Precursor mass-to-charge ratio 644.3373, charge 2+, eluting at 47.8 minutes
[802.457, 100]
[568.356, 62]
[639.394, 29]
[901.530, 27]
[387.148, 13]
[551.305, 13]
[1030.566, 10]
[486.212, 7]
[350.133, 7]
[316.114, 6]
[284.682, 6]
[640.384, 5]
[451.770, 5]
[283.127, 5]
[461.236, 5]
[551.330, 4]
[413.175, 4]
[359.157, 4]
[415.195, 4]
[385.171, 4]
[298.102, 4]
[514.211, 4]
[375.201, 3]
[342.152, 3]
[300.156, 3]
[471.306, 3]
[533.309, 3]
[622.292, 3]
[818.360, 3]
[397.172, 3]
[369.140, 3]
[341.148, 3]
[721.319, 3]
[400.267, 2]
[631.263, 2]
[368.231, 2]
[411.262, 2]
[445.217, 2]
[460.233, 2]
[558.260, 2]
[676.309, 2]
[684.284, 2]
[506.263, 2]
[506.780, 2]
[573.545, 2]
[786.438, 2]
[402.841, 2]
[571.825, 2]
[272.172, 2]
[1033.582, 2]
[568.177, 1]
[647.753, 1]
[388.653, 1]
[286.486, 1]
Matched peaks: y2 +PR (272.172), y3 +K (400.267), y4 +A (471.306), y5 +P (568.356), y6 +A (639.394), y7 +Y (802.457), y8 +V (901.530), y9 +E (1030.566), y10^2 +A (551.305), b4 (387.148), y5-NH3 (551.330), y9-H2O^2 (506.780), b4-H2O (369.140), a4 (359.157), internal DAE-H2O (298.102), internal AEV (300.156), internal DAE (316.114), internal APAK (368.231)
Likeliest peptide: ADAEVYAPAKPR
Chance of being right: 0.99
Calculated mass: 1286.6619 Da
Precursor mass error: -1.4 ppm
Bond coverage: 9 of 11
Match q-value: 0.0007
Neutral mass: 1286.660 Da
Specificity: one end was not made by the enzyme
Order not fixed by the main ion series: A1-D2, P11-R12

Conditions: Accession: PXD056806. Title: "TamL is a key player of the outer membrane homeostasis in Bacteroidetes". The sample was obtained from Flavobacterium johnsoniae. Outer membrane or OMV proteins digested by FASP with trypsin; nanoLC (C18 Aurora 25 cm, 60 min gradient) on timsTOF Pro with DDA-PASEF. Recorded for this sample: medium: CYE medium. Peptides were produced with trypsin as the protease. Spectra were acquired on timsTOF Pro.